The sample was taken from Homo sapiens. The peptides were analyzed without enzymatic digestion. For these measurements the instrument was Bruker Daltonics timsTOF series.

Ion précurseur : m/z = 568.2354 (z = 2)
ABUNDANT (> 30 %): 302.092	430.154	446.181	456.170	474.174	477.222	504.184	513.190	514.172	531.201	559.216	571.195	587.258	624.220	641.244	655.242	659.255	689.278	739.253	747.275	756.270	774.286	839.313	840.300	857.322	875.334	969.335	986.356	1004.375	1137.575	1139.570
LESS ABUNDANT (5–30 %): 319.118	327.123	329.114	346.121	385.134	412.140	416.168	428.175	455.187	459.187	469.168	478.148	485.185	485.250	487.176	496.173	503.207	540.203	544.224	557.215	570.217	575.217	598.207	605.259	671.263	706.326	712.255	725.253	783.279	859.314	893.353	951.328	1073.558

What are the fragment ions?
y4 = 477.22; y5 +Q = 605.26; y6 +T = 706.33; b3 +GED = 302.09; b4 +Q = 430.15; b5 +T = 531.20; b6 +Q = 659.26; b7 +D = 774.29; b8 +T = 875.33; b9 +E = 1004.38; y5-H2O = 587.26; y6-NH3 = 689.28; b4-H2O = 412.14; b5-H2O = 513.19; b5-NH3 = 514.17; b6-H2O = 641.24; b7-H2O = 756.27; b8-H2O = 857.32; b9-H2O = 986.36; a5 = 503.21; internal DTE = 346.12; internal TQDT = 446.18; internal EDQT = 474.17

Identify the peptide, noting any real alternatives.
GEDQTQDTEL (confidence 99%)

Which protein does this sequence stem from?
HLA class I histocompatibility antigen, A alpha chain (HLA-A, P04439), residues 245 to 254; number of other genes with the same peptide: 3.

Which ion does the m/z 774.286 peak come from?
m/z 774.286 is labelled b7, which refers to the first 7 residues (GEDQTQD), charge 1+.

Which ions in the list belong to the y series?
y4, y5 and y6.

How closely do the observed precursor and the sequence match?
The calculated m/z equals 568.2411; accordingly, the error equals -10.1 ppm.